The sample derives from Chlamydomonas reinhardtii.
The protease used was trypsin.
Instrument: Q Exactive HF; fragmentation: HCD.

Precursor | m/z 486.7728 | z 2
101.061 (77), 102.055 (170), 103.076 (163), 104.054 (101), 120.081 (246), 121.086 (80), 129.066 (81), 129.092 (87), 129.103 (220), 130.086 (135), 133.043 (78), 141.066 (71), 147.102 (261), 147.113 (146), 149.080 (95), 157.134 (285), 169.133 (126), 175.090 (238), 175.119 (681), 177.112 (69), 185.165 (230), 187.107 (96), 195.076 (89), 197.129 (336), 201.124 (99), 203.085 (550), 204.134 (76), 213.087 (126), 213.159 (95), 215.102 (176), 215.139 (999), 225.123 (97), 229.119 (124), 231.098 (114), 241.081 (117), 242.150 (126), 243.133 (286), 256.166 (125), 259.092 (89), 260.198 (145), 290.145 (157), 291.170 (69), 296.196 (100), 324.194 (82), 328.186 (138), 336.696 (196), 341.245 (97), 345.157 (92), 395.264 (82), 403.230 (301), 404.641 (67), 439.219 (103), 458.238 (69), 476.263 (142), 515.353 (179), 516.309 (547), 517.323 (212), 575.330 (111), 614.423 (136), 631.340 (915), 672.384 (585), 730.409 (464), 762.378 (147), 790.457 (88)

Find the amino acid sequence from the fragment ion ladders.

From precursor m/z 486.7728 and charge 2+, the neutral mass comes to 971.531 Da.

Reading from the C-terminal end, the y series starts at water plus a proton (19.018):
y1 175.119: +156.101 = R
y2 290.145: +115.026 = D
y3 403.230: +113.085 = L/I
y4 516.309: +113.079 = L/I
y5 631.340: +115.031 = D
y6 730.409: +99.069 = V
Subtracting the last y ion from MH+: 242.13 = a gap that may be E + L/I, or K + N (this step gives no order)

The steps fix (242.13 Da)VDLLDR, where a mass stands for residues that they leave open. Leu and Ile weigh the same, so both are written L.

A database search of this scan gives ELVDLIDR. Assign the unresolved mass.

242.13: EL, 242.127 by calculation
The peptide's calculated mass is 971.529 Da.

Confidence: very strong
Assigned peaks: 175.119 = y1, 290.145 = y2, 403.230 = y3, 516.309 = y4, 631.340 = y5, 730.409 = y6, 243.133 = b2, 225.123 = b2-18, 324.194 = b3-18, 439.219 = b4-18, 102.055 = a1, 215.139 = a2, 328.186 = LVD internal